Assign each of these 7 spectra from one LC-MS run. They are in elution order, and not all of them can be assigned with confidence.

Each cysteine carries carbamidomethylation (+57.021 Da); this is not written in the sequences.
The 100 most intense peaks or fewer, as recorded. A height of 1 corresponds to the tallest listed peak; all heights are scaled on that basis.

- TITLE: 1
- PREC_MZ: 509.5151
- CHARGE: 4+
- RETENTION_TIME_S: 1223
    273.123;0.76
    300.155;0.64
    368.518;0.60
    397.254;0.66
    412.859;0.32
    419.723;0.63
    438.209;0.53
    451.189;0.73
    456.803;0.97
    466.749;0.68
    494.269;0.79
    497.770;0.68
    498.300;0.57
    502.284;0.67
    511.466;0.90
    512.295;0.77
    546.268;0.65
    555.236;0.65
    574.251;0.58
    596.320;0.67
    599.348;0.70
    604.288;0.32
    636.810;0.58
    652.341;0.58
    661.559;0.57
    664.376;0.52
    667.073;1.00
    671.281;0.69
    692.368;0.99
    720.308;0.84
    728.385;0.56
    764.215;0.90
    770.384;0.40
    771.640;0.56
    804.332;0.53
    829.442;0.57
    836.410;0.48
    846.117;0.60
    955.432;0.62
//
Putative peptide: VKHEVAVGEGEATETTHIK - 90%
Chemical formula: C87H143N25O31; Cleavages seen: 8 of 18; Residues whose order the peaks leave open: V1-E4, V5-A6, G8-A12, H17-K19
Ions assigned: 300.155 -> int(EVA); 397.254 -> y3; 466.749 -> b9-NH3++; 494.269 -> b4; 498.300 -> y4; 599.348 -> y5; 636.810 -> y12++; 664.376 -> b6; 728.385 -> y6; 829.442 -> y7

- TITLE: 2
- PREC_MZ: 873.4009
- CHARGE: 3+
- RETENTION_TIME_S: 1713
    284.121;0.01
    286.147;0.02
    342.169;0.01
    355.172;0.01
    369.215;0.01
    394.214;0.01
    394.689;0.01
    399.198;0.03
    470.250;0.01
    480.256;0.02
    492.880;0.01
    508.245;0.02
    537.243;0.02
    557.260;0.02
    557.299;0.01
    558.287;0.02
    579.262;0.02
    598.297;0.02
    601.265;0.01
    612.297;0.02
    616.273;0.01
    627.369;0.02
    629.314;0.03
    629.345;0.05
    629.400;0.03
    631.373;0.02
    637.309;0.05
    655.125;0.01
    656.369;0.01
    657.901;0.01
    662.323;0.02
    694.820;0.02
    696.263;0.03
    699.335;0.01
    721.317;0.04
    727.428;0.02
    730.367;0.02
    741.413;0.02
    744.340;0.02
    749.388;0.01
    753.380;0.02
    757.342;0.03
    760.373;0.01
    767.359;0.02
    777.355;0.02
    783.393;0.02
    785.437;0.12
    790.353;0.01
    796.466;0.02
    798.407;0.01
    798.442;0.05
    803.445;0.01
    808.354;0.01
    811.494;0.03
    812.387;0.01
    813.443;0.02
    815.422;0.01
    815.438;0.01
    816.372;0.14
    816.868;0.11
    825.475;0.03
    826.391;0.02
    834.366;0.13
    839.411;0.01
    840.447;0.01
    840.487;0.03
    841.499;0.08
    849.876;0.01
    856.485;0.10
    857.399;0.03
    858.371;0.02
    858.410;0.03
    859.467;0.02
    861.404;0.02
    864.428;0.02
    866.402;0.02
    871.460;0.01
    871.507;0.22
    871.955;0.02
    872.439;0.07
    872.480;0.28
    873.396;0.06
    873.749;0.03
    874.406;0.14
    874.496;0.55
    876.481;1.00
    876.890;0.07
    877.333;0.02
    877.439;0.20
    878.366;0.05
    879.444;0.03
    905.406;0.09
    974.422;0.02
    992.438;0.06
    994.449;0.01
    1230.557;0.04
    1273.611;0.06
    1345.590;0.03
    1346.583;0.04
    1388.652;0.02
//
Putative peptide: QPVSESSTSNAAADPALSAGDSQGSQR - 90%
Chemical formula: C103H168N34O46; Cleavages seen: 9 of 26; Residues whose order the peaks leave open: Q1-T8, N10-A13, P15-L17, S22-R27
Ions assigned: 286.147 -> y2-NH3; 394.214 -> b4-H2O; 637.309 -> y13++; 662.323 -> y6; 694.820 -> y14++; 757.342 -> y16-NH3++; 777.355 -> y7; 816.372 -> b8; 834.366 -> y8; 849.876 -> y18-NH3++; 858.410 -> y18++; 873.396 -> precursor+++; 905.406 -> y9; 974.422 -> y10-H2O; 992.438 -> y10; 1230.557 -> b13; 1273.611 -> y13; 1345.590 -> b14; 1346.583 -> b14 13C; 1388.652 -> y14

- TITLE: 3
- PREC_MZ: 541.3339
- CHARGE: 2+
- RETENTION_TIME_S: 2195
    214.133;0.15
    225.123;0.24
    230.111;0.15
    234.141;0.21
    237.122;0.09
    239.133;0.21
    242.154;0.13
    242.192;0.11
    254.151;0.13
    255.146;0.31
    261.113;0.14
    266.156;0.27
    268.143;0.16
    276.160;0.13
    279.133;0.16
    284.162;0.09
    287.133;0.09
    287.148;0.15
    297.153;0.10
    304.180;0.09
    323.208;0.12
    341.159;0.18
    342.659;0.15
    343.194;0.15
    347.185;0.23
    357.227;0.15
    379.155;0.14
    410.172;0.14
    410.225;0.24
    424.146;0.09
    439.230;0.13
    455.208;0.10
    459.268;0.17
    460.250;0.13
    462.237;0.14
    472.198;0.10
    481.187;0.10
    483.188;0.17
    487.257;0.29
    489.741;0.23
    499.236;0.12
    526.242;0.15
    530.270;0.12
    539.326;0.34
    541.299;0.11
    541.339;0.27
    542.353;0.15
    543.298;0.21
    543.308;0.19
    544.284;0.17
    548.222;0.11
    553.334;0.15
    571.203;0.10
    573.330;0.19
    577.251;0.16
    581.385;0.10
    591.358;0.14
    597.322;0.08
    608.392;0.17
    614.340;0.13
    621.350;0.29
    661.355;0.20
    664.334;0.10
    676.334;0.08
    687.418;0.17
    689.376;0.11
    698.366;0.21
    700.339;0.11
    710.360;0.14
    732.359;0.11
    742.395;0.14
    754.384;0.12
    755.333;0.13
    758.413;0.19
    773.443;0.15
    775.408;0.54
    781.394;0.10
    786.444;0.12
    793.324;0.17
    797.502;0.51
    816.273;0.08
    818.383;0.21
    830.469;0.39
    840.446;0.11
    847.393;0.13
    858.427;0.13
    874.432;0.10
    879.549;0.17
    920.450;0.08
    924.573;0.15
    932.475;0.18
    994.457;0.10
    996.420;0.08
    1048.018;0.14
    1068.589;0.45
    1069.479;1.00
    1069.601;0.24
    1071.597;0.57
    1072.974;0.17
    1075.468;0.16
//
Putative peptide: RQPLIWLR - 90%
Chemical formula: C51H84N16O10; Cleavages seen: 2 of 7; Residues whose order the peaks leave open: R1-Q2, P3-I5, W6-R8
Ions assigned: 268.143 -> b2-NH3; 541.339 -> precursor++; 591.358 -> b5-NH3; 608.392 -> b5; 797.502 -> y6

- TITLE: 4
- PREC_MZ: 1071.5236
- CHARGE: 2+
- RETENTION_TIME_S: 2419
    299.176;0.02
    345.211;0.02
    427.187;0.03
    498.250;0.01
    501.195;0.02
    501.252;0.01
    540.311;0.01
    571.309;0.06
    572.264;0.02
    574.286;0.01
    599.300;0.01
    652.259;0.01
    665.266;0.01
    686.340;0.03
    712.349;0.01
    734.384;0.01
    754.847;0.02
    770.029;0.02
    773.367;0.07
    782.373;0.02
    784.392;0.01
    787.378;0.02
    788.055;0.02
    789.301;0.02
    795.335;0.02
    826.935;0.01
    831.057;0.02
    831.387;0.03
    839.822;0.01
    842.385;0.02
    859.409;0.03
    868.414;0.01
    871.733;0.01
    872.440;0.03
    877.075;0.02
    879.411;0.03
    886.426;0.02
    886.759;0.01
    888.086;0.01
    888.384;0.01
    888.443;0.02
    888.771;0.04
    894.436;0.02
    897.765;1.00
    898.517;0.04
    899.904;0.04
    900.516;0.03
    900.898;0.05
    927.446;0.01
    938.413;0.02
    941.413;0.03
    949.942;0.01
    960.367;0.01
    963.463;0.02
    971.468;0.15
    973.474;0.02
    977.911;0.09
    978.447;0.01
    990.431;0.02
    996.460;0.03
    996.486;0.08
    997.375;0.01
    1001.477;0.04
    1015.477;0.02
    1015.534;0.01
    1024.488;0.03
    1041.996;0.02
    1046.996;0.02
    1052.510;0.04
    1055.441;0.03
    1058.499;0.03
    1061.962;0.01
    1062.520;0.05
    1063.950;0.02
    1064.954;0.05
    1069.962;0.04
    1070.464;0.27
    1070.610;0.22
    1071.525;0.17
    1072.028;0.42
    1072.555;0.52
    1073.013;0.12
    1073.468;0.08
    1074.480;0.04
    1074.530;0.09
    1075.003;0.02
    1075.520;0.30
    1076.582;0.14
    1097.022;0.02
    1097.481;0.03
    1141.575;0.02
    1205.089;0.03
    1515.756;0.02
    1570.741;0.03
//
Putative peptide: ISPAEEQSSLVEVSDPEPTK - 99%
Chemical formula: C91H148N22O37; Cleavages seen: 10 of 19; Residues whose order the peaks leave open: I1-S2, P3-E5, Q7-S8, S9-V11, P16-E17, P18-K20
Ions assigned: 345.211 -> y3; 498.250 -> b5; 571.309 -> y5; 686.340 -> y6; 773.367 -> y7; 842.385 -> b8; 872.440 -> y8; 971.468 -> y18++; 1001.477 -> y9; 1024.488 -> b10-H2O; 1062.520 -> precursor-H2O++; 1071.525 -> precursor++; 1072.028 -> precursor++ 13C; 1141.575 -> b11; 1515.756 -> y14

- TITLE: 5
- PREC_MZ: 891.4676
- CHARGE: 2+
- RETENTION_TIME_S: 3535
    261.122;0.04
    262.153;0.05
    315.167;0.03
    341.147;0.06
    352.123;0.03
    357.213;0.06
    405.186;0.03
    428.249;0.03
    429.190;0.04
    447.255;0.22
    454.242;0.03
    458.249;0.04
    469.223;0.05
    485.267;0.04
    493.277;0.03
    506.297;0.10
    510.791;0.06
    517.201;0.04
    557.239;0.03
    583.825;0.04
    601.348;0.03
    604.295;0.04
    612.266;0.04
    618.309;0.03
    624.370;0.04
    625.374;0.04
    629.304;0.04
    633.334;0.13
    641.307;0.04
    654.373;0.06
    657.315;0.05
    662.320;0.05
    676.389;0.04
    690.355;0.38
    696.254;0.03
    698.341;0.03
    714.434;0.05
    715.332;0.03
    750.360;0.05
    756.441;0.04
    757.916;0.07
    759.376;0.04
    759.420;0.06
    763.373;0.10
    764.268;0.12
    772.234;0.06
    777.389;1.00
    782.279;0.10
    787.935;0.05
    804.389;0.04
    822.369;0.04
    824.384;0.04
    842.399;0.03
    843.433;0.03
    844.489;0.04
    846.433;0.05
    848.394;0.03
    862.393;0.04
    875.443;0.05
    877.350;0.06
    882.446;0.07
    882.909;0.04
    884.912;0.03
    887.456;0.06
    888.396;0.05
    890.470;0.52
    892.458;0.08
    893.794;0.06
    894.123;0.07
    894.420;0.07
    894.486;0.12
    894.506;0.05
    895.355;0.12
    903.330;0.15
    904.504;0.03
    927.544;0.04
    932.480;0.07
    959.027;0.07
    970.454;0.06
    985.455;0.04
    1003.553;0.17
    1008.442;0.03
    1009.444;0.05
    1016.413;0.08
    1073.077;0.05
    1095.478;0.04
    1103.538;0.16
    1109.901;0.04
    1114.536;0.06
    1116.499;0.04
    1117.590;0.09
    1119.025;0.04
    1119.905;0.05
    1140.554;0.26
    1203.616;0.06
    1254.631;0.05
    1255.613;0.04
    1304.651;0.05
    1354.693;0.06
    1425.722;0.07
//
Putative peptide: TALAATIGIDSDFPYVK - 90%
Chemical formula: C82H128N18O26; Cleavages seen: 5 of 16; Residues whose order the peaks leave open: T1-A4, T6-I7, G8-I9, D10-F13, P14-K17
Ions assigned: 357.213 -> b4; 428.249 -> b5; 506.297 -> y4; 624.370 -> b7-H2O; 970.454 -> y8; 1140.554 -> y10; 1354.693 -> y12; 1425.722 -> y13

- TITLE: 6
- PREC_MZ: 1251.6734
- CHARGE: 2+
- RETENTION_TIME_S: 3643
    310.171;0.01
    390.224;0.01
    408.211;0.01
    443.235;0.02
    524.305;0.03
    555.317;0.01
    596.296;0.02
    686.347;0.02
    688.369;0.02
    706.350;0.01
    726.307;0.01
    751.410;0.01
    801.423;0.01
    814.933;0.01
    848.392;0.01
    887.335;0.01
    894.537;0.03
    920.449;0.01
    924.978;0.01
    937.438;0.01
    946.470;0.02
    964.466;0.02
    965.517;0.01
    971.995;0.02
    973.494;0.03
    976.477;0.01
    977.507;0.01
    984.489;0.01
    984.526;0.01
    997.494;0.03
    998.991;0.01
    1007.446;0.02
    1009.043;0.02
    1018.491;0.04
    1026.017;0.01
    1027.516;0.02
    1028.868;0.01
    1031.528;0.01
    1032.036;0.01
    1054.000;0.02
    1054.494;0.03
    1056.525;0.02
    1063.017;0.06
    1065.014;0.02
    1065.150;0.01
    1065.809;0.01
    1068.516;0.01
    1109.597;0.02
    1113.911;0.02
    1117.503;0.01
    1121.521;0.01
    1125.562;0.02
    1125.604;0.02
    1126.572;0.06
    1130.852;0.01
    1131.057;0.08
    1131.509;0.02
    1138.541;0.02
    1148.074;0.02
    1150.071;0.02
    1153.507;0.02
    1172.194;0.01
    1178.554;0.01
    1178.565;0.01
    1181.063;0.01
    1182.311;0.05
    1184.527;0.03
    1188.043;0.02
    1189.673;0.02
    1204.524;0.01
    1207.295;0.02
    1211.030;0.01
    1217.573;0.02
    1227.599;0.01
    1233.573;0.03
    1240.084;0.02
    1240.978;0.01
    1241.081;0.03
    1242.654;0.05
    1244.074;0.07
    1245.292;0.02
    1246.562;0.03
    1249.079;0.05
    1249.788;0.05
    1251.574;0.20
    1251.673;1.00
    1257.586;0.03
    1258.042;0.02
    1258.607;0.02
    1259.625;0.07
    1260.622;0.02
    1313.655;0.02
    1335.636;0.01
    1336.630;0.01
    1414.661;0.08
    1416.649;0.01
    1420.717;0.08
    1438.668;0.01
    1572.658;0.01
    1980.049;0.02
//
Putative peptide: LTALSSPSQSLNNPINLEVTLYK - 60%
Ions assigned: 310.171 -> y2; 524.305 -> y4; 555.317 -> b6-H2O; 965.517 -> y17++; 1009.043 -> y18++; 1189.673 -> y10; 1242.654 -> precursor-H2O++; 1251.673 -> precursor++; 1313.655 -> b13

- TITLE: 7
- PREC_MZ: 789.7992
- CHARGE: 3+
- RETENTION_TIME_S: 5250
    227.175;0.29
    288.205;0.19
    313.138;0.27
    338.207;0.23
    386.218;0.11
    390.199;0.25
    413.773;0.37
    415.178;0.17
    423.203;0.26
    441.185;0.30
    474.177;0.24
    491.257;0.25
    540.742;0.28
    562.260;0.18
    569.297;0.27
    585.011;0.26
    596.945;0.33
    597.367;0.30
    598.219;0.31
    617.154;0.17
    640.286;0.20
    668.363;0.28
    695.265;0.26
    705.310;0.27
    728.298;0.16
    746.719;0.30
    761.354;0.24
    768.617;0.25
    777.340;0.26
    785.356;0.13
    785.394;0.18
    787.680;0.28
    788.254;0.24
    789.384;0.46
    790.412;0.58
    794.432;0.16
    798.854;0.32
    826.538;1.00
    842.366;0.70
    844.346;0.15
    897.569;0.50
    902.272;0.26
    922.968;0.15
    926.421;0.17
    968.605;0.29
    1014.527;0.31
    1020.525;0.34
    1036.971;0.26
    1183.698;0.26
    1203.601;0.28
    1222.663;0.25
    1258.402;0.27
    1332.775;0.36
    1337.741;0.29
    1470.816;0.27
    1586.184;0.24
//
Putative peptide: LLPLLASSLEFGSAAAPALTALLK - 60%
Ions assigned: 227.175 -> b2; 390.199 -> int(LEF); 413.773 -> y8++; 826.538 -> y8; 897.569 -> y9; 968.605 -> y10; 1183.698 -> y13; 1470.816 -> b15

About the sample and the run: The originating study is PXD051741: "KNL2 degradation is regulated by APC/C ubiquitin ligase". The sample was taken from Arabidopsis thaliana. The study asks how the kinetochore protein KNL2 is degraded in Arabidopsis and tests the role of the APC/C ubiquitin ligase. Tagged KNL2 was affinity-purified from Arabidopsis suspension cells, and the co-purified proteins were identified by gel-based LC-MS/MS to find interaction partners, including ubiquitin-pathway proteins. Experimental condition: extract: IgG bead affinity purification, in-gel tryptic digest. The protease here was trypsin. Run on maXis.